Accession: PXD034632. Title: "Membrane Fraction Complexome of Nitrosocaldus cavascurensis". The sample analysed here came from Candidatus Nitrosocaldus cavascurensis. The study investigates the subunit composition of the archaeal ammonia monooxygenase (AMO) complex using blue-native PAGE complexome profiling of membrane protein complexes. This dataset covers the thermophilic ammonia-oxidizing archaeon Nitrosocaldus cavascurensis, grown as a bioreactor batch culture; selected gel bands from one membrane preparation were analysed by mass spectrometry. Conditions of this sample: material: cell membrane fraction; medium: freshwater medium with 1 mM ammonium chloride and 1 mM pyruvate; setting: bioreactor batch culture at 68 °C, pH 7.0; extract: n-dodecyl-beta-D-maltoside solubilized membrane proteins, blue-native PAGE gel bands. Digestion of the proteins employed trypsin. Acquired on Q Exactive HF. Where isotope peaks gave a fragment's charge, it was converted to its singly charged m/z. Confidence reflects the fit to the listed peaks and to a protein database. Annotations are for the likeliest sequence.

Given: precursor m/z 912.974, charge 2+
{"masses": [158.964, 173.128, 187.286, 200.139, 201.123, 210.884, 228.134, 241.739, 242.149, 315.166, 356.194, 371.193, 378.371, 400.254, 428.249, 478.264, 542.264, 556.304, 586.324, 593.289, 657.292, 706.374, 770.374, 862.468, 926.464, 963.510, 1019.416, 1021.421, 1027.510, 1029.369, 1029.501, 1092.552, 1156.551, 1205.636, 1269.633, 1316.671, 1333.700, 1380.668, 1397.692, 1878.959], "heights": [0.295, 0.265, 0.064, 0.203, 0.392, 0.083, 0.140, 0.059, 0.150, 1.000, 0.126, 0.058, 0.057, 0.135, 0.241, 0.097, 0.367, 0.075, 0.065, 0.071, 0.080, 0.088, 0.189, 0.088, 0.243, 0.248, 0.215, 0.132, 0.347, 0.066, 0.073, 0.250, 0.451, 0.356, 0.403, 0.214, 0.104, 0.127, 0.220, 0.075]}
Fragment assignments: 542.264 (y(4)), 657.292 (y(5) +D), 770.374 (y(6) +L), 926.464 (y(8) +GV), 1027.510 (y(9) +T), 1156.551 (y(10) +E), 1269.633 (y(11) +L), 1397.692 (y(12) +Q), 201.123 (b(2) +SL), 315.166 (b(3) +N), 428.249 (b(4) +I), 556.304 (b(5) +Q), 478.264 (y(4)-64), 593.289 (y(5)-64), 706.374 (y(6)-64), 862.468 (y(8)-64), 963.510 (y(9)-64), 1092.552 (y(10)-64), 1205.636 (y(11)-64), 1333.700 (y(12)-64), 1380.668 (y(12)-17), 173.128 (a(2)), 400.254 (a(4)), 200.139 (int. LN-28), 228.134 (int. LN), 242.149 (int. IQ), 356.194 (int. NIQ), 371.193 (int. QLE)
Ranking:
- SLNIQLETGVLDTM[Oxidation]FK 99%
PTMs: oxidation on M14; Intensity explained: 82%; Protein match: A-type ATP synthase subunit I (NCAV_0070, A0A2K5ANQ4); Organism: Candidatus Nitrosocaldus; Precursor neutral mass: 1823.933 Da